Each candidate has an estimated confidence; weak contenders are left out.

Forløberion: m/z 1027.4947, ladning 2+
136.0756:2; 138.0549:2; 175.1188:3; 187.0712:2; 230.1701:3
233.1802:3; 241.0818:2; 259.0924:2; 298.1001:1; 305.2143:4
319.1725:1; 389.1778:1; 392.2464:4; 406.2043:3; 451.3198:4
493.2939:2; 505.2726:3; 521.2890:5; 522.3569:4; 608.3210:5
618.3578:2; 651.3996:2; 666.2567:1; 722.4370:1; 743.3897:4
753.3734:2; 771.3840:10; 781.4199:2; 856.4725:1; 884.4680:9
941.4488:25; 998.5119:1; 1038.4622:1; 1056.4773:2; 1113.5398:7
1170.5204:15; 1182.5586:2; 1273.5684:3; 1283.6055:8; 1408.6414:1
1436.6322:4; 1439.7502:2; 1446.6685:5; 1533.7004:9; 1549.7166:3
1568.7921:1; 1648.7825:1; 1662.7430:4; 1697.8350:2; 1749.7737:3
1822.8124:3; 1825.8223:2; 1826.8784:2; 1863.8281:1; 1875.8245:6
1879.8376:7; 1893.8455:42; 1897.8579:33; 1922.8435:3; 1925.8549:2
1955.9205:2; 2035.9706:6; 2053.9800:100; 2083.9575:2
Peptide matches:
#1 (tmtpro)-SESYIGGDC(cam)YIVSGSR (99%)
Modified residues: a TMTpro tag on the N-terminus and carbamidomethylation on C9
Chemical formula: C81[13C]7H137N21[15N]2O31S
Theoretical neutral mass: 2052.9747 Da
Bonds covered: 13 of 15
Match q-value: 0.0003
Source protein: Neurobeachin (Nbea, A0A8I6AP41)
Neutral mass: 2052.975 Da
Ions assigned:
- 136.0756: imm. Y
- 175.1188: y1
- 305.2143: intact tag
- 319.1725: y3
- 389.1778: y4-NH3
- 392.2464: b1
- 406.2043: y4
- 493.2939: a2
- 505.2726: y5
- 521.2890: b2
- 608.3210: b3
- 618.3578: y6
- 743.3897: a4
- 753.3734: b4-H2O
- 771.3840: b4
- 781.4199: y7
- 856.4725: a5
- 884.4680: b5
- 941.4488: y8
- 998.5119: b7
- 1038.4622: y9-H2O
- 1056.4773: y9
- 1113.5398: b8
- 1170.5204: y11
- 1273.5684: b9
- 1283.6055: y12
- 1408.6414: a10
- 1436.6322: b10
- 1446.6685: y13
- 1533.7004: y14
- 1549.7166: b11
- 1648.7825: b12
- 1662.7430: y15
- 2053.9800: precursor

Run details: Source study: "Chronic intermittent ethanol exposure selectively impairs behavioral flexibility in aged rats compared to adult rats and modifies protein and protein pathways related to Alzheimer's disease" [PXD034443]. Species of origin: Rattus norvegicus. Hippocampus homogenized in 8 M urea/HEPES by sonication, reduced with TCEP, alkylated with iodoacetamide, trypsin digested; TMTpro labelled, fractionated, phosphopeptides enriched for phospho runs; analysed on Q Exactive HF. Sample conditions: material: hippocampus; time: aged (70 weeks old at start); tmt mix: ethanol gavage and water gavage rats; fraction: 18. The enzyme used for digestion was trypsin. Instrument: Q Exactive HF.